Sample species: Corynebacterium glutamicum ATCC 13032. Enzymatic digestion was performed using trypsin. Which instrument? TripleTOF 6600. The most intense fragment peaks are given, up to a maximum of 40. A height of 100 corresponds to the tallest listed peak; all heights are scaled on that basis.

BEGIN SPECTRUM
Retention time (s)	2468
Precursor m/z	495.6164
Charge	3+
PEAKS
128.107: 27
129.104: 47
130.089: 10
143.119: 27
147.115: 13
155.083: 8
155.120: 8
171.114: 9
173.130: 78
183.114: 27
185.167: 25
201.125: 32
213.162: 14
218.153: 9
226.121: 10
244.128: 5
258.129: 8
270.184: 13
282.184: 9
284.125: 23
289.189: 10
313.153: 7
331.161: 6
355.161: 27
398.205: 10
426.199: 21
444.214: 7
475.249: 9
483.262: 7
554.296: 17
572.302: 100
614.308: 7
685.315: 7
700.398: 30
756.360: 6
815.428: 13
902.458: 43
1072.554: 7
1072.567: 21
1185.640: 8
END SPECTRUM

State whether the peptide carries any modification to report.
Nope.

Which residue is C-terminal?
Lysine, symbol K.

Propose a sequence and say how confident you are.
VTVLGISDKPGEAAK (confidence 0.99)

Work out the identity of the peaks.
y1 at 147.115, y2 at 218.153, y3 at 289.189, y5 at 475.249, y6 at 572.302, y7 at 700.398, y8 at 815.428, y9 at 902.458, y11 at 1072.567, y12 at 1185.640, b2 at 201.125, y1-H2O at 129.104, y6-H2O at 554.296, b2-H2O at 183.114, b3-H2O at 282.184, a2 at 173.130, int. LG-CO at 143.119, int. PG at 155.083, int. LG at 171.114, int. VL-CO at 185.167, int. VL at 213.162, int. DK at 244.128, int. VLG at 270.184, int. PGE at 284.125, int. SDK-H2O at 313.153, int. SDK at 331.161, int. PGEA at 355.161, int. DKPG at 398.205, int. PGEAA at 426.199

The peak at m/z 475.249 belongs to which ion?
m/z 475.249 is labelled y5, which refers to the last 5 residues (GEAAK), charge 1+.

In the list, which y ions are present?
y1, y2, y3, y5, y6, y7, y8, y9, y11 and y12.